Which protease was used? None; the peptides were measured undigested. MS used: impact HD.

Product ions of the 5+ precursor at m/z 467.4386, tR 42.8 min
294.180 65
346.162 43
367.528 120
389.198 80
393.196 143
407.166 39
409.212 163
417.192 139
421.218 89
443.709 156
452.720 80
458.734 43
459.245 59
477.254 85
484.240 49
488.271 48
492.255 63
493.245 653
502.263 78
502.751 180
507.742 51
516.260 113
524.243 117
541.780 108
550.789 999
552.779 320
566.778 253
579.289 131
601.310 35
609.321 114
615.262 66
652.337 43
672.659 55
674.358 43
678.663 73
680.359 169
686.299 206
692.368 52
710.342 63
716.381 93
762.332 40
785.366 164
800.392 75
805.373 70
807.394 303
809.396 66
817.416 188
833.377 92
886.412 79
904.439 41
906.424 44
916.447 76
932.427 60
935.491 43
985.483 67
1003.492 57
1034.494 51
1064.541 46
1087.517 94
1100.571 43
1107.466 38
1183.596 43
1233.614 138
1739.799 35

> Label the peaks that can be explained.
294.180	y2 +KF
609.321	y5 +SLD
680.359	y6 +A
817.416	y7 +H
502.263	y9++ +SV
1100.571	y10 +P
550.789	y10++
367.528	y10+++
601.310	y11++ +T
809.396	y15++
678.663	y19+++
716.381	b7
985.483	b10 +PGD
493.245	b10++
566.778	b11++ +F
800.392	y7-NH3
541.780	y10-H2O++
1183.596	y11-H2O
484.240	b10-H2O++
346.162	internal AHH
407.166	internal HPGD
421.218	internal PSVH
492.255	internal PSVHA
579.289	internal PSVHAS

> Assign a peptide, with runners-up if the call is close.
VTVAAHHPGDFTPSVHASLDKF
How sure: very strong, 99%

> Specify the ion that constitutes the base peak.
Ion y10++ is the peak at m/z 550.789: the last 10 residues (PSVHASLDKF), charge 2+.

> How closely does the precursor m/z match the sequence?
The calculated m/z comes out at 467.4393, for an error of -1.5 ppm.

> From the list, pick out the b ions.
b7, b10 and b11.

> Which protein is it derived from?
Hemoglobin subunit alpha (HBA, P63106), residues 107 to 128; it is shared, with other genes numbering 3.